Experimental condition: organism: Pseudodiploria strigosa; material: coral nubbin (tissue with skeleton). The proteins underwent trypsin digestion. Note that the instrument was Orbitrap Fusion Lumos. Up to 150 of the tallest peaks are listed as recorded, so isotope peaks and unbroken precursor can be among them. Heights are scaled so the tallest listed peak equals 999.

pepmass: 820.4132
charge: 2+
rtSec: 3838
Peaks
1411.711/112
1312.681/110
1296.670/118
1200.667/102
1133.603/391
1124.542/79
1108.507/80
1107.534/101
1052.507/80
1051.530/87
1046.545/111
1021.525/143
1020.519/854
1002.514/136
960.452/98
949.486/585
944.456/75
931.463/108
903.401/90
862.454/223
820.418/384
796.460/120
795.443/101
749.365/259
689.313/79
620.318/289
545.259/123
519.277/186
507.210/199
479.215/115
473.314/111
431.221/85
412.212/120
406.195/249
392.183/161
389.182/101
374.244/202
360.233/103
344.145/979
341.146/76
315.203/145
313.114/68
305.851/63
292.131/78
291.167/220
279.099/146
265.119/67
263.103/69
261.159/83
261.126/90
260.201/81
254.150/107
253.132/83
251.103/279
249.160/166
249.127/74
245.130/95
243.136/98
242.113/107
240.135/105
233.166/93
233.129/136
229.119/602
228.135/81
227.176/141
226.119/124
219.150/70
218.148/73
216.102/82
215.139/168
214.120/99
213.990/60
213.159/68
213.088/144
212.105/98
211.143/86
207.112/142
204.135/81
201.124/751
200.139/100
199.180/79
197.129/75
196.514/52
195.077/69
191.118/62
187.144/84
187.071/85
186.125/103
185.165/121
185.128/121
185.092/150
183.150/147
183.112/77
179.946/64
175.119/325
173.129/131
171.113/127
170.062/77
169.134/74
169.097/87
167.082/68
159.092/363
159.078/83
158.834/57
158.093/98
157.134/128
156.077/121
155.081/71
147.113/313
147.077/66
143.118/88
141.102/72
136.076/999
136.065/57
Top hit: DLDYLASLETLDSGK
Estimated confidence: 90%
Chemical formula: C71H114N16O28
Monoisotopic mass: 1638.7988 Da
Error: +7.9 ppm
Explained intensity: 52%
Backbone bonds with an ion: 13 of 14
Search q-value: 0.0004
Measured neutral mass: 1638.812 Da
Order taken from the database: D1-L2
Fragment ions:
136.076,imm Y
344.145,b3
1020.519,y10
201.124,a2
229.119,b2
949.486,y9
1133.603,y11
147.113,y1
620.318,y6
251.103,int. DY-CO
749.365,y7
406.195,y4
862.454,y8
291.167,y3
507.210,b4
519.277,y5
215.139,int. TL
392.183,int. LDY
279.099,int. DY
1021.525,y10 iso1
1002.514,y10-H2O
157.134,int. LA-CO
185.128,int. LA
1296.670,y12
479.215,a4
1411.711,y13
931.463,y9-H2O
186.125,y2-H2O
243.136,int. LE
187.144,int. TL-CO
159.078,int. AS
204.135,y2
197.129,int. TL-H2O